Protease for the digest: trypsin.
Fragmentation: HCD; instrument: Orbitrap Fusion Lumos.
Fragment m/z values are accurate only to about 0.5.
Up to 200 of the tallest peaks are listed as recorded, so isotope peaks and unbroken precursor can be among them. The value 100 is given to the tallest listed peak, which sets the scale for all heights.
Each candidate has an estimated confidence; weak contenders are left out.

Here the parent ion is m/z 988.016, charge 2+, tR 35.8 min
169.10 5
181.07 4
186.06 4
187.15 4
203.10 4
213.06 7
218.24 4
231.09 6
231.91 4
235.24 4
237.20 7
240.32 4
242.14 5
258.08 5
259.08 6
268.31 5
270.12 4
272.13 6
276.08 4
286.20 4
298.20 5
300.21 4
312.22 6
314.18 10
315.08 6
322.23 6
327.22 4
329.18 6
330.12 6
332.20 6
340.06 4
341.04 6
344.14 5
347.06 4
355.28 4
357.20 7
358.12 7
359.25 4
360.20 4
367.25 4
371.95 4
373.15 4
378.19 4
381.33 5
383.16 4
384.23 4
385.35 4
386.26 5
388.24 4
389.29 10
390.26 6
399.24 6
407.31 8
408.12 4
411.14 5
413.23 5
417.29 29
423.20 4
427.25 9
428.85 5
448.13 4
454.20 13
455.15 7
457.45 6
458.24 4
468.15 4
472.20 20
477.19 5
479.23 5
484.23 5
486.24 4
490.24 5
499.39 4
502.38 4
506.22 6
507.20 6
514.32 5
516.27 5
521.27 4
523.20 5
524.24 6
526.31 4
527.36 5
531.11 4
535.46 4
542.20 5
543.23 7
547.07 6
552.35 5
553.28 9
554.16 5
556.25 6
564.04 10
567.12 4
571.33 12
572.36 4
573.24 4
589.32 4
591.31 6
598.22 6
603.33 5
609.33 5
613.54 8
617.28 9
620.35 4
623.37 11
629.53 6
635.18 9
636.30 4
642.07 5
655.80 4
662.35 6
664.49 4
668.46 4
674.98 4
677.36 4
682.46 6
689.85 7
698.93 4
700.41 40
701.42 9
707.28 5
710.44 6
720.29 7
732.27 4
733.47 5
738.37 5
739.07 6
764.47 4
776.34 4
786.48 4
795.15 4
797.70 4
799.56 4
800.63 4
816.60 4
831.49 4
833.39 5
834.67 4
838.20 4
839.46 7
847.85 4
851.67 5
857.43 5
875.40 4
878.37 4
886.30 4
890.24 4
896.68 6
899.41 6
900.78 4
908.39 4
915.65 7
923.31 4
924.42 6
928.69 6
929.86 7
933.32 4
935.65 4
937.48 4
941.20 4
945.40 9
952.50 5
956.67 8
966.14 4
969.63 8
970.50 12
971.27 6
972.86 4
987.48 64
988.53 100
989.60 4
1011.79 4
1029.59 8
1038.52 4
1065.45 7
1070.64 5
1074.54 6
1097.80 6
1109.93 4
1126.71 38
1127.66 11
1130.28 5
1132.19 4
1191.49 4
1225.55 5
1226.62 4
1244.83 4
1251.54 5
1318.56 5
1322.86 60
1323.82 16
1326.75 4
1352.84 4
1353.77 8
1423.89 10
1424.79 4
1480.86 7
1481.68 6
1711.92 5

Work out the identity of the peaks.
1322.86 (y12); 700.41 (y6); 1126.71 (y10); 1323.82 (y12 isotope); 1127.66 (y10 isotope); 564.04 (y10++); 389.29 (y3); 1423.89 (y13); 314.18 (b3-H2O); 701.42 (y6 isotope); 613.54 (y11++); 1480.86 (y14); 213.06 (b2-H2O); 231.09 (b2); 524.24 (a5); 682.46 (y6-H2O); 928.69 (y8); 332.20 (b3); 1481.68 (y14 isotope); 477.19 (b4-H2O); 603.33 (y5); 490.24 (y4); 552.35 (b5); 831.49 (b8-H2O); 203.10 (a2); 1424.79 (y13 isotope); 799.56 (y7)

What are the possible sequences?
TETYGTPVPTEVPLTIEK
Posterior probability: 99%

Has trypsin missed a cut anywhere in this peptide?
None were missed.

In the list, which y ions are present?
y3, y4, y5, y6, y7, y8, y10, y11, y12, y13 and y14.

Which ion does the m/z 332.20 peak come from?
m/z 332.20 corresponds to b3, i.e. the first 3 residues (TET), charge 1+.

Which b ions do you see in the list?
b2, b3 and b5.